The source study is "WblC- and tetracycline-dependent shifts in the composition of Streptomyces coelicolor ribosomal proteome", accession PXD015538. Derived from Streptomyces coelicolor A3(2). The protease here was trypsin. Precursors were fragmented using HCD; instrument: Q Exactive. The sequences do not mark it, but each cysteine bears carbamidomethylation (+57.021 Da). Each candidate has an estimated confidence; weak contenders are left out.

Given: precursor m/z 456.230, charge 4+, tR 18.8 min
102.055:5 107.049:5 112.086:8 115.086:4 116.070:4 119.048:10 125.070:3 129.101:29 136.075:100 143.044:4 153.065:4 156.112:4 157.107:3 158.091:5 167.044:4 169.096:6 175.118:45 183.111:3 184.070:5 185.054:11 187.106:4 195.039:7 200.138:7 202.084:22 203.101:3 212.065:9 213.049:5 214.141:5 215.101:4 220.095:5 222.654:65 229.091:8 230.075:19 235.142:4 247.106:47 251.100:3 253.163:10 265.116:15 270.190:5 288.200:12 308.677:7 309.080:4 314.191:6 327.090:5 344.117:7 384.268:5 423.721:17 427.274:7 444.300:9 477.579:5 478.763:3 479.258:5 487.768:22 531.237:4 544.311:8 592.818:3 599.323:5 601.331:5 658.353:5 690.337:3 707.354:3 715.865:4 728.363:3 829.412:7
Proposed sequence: EYVDNNIKTEGDLRR, probability 0.99
Explained intensity: 63%
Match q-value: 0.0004
Protein: Small ribosomal subunit protein uS13 (rpsM, O86773)
Residues: 58-72
Ions assigned: 102.055 (a1), 112.086 (immonium R-NH3), 136.075 (immonium Y), 157.107 (y1-H2O), 158.091 (y1-NH3), 175.118 (y1), 187.106 (int VD-CO), 214.141 (y3-NH3 2+), 215.101 (int VD), 222.654 (y3 2+), 229.091 (int NN), 230.075 (int DN), 265.116 (a2), 270.190 (int LR), 308.677 (y5 2+), 314.191 (y2-NH3), 344.117 (int DNN), 423.721 (y7 2+), 427.274 (y3-NH3), 444.300 (y3), 477.579 (y12 3+), 478.763 (y8-H2O 2+), 479.258 (y8-NH3 2+), 487.768 (y8 2+), 544.311 (y9 2+), 592.818 (y10-NH3 2+), 599.323 (y5-NH3), 601.331 (y10 2+), 658.353 (y11 2+), 707.354 (y12-NH3 2+), 715.865 (y12 2+), 728.363 (y6-NH3), 829.412 (y7-NH3)